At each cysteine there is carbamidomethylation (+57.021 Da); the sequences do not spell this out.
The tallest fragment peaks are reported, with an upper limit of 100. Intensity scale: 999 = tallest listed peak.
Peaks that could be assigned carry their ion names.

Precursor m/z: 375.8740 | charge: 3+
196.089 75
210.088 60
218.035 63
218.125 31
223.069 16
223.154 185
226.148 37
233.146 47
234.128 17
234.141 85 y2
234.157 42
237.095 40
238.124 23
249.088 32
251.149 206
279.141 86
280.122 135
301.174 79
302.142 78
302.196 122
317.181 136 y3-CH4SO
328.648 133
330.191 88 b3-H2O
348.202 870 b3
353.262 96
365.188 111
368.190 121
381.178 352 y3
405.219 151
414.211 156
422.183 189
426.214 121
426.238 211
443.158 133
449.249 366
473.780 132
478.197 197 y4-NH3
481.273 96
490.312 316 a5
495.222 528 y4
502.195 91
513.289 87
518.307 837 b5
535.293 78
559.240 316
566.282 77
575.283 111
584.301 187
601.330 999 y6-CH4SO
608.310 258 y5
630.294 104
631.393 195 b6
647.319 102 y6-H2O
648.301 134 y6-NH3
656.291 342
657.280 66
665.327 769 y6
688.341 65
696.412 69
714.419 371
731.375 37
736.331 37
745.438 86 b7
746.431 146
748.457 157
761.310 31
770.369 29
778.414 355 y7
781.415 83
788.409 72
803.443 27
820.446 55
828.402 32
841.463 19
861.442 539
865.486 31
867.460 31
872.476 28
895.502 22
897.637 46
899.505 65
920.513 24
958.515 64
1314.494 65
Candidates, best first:
#1 PLHIGLNM[Oxidation]SK [0.99]
Modifications: oxidation on M8; Theoretical neutral mass: 1124.6012 Da; Explained intensity: 47%; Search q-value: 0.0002; Protein's organism: Mus musculus; Order not shown by the fragments: P1-H3, S9-K10

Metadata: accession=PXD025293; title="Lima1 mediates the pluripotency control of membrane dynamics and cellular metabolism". Organism: Mus musculus. Experimental condition: treatment: proximity-dependent biotinylation of Lima1 interactors; extract: anti-biotin antibody enrichment of biotinylated peptides. The proteins underwent trypsin digestion. Source instrument: timsTOF Pro. Processing: isotope clusters collapsed and converted to charge 1; other peaks left as measured.